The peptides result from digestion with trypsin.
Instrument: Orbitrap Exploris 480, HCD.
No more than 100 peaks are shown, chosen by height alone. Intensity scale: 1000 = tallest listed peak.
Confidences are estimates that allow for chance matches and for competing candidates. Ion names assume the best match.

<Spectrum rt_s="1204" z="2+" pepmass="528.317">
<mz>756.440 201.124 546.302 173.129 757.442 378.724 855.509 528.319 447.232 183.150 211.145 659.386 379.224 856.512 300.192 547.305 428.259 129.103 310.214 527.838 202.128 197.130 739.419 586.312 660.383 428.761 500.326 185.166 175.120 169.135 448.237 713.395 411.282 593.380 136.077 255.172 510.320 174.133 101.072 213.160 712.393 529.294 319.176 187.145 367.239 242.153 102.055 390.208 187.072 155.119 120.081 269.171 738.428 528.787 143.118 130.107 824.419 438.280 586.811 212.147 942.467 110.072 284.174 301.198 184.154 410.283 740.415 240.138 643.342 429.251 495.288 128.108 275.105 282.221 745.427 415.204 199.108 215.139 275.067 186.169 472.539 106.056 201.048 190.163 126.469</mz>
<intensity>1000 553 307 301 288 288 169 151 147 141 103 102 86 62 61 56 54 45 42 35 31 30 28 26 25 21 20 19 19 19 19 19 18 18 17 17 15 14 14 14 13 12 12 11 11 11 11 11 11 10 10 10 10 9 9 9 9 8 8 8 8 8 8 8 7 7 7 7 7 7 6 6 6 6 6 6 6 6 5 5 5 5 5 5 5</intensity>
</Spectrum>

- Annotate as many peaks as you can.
  756.44 [y8], 201.12 [b2], 546.30 [y6], 173.13 [a2], 757.44 [y8 isotope], 378.72 [y8++], 855.51 [y9], 528.32 [parent++], 447.23 [y5], 183.15 [int PI-CO], 211.15 [int PI], 659.39 [y7], 379.22 [y8++ isotope], 856.51 [y9 isotope], 300.19 [b3], 547.31 [y6 isotope], 428.26 [y9++], 310.21 [int VPI], 202.13 [b2 isotope], 197.13 [int VP], 739.42 [y8-NH3], 428.76 [y9++ isotope], 185.17 [int IV-CO], 175.12 [y1], 169.14 [int VP-CO], 448.24 [y5 isotope], 174.13 [a2 isotope], 213.16 [int IV], 319.18 [y3], 390.21 [y4], 738.43 [y8-H2O], 212.15 [int PI isotope], 301.20 [b3 isotope], 184.15 [int PI-CO isotope], 186.17 [int IV-CO isotope]

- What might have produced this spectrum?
  - TVVPIVGAGSR (prob. 99%)

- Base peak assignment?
  The peak at m/z 756.440 is assigned to y8, which represents the last 8 residues (PIVGAGSR), charge 1+.